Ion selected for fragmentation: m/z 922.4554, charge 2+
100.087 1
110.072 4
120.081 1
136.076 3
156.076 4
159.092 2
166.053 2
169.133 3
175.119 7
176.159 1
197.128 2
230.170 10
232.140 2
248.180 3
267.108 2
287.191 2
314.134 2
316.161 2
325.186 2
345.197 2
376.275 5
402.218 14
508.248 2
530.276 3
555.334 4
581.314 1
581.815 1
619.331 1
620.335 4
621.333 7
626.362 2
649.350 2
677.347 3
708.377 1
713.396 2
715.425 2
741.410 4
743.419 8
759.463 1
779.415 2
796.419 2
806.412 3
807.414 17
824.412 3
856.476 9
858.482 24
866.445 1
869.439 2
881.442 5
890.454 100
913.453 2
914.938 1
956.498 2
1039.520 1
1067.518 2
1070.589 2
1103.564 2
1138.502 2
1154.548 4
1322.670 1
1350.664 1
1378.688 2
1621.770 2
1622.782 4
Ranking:
1. [TMT6plex]-GDQFFGWSPVATM[Oxidation]R	secure
Modifications: a TMT 6/10/11-plex tag on the N-terminus and oxidation on M13
Monoisotopic mass: 1842.8926 Da
Precursor error: +2.0 ppm
Share of listed intensity explained: 55%
Cleavages seen: 10 of 13
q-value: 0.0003
Precursor neutral mass: 1842.896 Da
Stretches of unproven order: P9-V10, A11-M13
Assignments: 175.119 -> y1; 287.191 -> b1; 402.218 -> b2; 530.276 -> b3; 677.347 -> b4; 824.412 -> b5; 881.442 -> b6; 1067.518 -> b7; 1154.548 -> b8; 1350.664 -> b10; 626.362 -> y6-CH4SO; 713.396 -> y7-CH4SO; 956.498 -> y9-CH4SO; 1103.564 -> y10-CH4SO; 1378.688 -> y12-CH4SO; 649.350 -> a4; 796.419 -> a5; 1039.520 -> a7; 1322.670 -> a10; 890.454 -> precursor-CH4SO++; 913.453 -> precursor-H2O++; 120.081 -> Imm-F; 159.092 -> Imm-W; 230.170 -> intact tag

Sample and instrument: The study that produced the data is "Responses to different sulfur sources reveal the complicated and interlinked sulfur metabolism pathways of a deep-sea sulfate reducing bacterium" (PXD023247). The sample is from Oceanidesulfovibrio marinus. Experimental condition: run type: fraction series; strain: CS1; material: cells. Peptides were produced with trypsin as the protease. Fragment spectra were generated by HCD and measured on Q Exactive Plus.